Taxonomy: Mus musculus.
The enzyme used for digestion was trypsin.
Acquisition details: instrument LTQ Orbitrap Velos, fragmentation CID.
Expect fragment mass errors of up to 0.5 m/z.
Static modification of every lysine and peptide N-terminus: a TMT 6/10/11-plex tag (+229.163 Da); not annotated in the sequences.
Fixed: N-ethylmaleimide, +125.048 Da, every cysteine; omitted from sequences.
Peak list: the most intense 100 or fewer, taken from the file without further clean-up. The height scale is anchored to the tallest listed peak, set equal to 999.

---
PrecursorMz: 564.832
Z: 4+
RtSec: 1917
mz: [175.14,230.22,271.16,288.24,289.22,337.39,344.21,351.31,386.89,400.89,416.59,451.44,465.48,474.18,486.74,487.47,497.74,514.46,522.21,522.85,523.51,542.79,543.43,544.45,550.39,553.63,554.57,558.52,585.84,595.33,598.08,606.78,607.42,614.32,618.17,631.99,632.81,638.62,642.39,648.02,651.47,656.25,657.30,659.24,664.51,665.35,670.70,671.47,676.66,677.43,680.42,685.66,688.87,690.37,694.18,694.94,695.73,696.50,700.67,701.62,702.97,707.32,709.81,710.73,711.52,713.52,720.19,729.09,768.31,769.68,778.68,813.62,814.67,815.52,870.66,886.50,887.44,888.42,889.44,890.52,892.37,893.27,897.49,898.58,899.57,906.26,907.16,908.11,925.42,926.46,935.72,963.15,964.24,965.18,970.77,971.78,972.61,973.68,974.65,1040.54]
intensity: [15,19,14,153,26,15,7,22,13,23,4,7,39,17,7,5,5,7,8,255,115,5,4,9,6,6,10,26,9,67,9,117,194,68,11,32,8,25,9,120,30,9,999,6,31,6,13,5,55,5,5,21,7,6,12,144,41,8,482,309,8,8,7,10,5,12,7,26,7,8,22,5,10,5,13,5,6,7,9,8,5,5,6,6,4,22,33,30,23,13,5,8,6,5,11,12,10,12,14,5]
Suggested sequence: NKVEDAFYKGELR
How sure: very high, 99%
Next best: nothing close
Molecular formula: C94[13C]12H169N22[15N]3O28
Calculated monoisotopic mass: 2255.2883 Da
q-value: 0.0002
Protein's organism: Mus musculus
Neutral mass: 2255.299 Da
Ions assigned: y2 288.24, y8(2+) 606.78, y9(2+) 664.51, y10(2+) 729.09, y11(2+) 778.68, y12(3+) 638.62, b2(2+) 351.31, b3(2+) 400.89, b4(2+) 465.48, b5(2+) 522.85, b6(2+) 558.52, b7(2+) 631.99, b11(3+) 657.30, b12(3+) 694.94